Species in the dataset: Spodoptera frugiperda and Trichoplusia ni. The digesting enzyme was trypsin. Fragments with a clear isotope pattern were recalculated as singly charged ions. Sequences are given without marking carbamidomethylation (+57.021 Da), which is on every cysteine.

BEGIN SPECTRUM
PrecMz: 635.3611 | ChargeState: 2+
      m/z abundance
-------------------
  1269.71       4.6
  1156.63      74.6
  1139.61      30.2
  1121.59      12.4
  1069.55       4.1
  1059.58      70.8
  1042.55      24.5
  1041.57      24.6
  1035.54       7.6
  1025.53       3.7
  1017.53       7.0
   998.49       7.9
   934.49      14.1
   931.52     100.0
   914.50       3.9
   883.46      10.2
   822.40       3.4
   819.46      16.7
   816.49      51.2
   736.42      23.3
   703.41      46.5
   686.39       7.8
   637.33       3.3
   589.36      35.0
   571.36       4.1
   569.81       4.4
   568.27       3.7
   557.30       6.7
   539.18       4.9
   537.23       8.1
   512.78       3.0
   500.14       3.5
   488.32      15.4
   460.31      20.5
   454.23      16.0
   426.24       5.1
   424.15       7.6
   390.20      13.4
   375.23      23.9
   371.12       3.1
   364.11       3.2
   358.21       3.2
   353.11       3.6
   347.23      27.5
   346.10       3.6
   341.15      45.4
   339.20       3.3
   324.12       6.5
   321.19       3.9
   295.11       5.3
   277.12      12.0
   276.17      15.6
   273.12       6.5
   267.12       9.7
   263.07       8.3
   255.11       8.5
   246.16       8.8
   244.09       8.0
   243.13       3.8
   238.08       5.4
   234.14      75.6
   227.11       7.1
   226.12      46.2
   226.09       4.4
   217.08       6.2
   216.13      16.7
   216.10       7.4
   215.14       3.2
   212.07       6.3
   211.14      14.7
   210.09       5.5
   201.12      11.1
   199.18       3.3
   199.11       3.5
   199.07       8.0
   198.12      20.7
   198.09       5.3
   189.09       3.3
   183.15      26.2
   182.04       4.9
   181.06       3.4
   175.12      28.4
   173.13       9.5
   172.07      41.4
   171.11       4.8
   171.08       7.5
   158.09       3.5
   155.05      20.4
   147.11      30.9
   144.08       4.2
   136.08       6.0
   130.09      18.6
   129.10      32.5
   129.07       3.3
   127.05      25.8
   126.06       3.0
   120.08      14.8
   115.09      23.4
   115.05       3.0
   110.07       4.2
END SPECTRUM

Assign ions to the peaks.
175.12 = y1 +R, 276.17 = y2 +T, 375.23 = y3 +V, 488.32 = y4 +I, 589.36 = y5 +T, 703.41 = y6 +N, 816.49 = y7 +L, 931.52 = y8 +D, 1059.58 = y9 +Q, 1156.63 = y10 +P, 211.14 = b2 +LP, 339.20 = b3 +Q, 454.23 = b4 +D, 158.09 = y1-17, 358.21 = y3-17, 571.36 = y5-18, 686.39 = y6-17, 914.50 = y8-17, 1041.57 = y9-18, 1042.55 = y9-17, 1139.61 = y10-17, 569.81 = y10-18^2+, 321.19 = b3-18, 183.15 = a2, 1269.71 = parent, 173.13 = internal VT-28, 198.09 = internal NT-18, 198.12 = internal PQ-28, 201.12 = internal VT, 215.14 = internal TI, 216.10 = internal NT, 226.12 = internal PQ, 244.09 = internal QD, 341.15 = internal PQD, 568.27 = internal PQDLN

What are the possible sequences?
LPQDLNTIVTR
Est. probability: 0.99

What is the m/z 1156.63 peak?
At m/z 1156.63 the ion is y10, which denotes the last 10 residues (PQDLNTIVTR), charge 1+.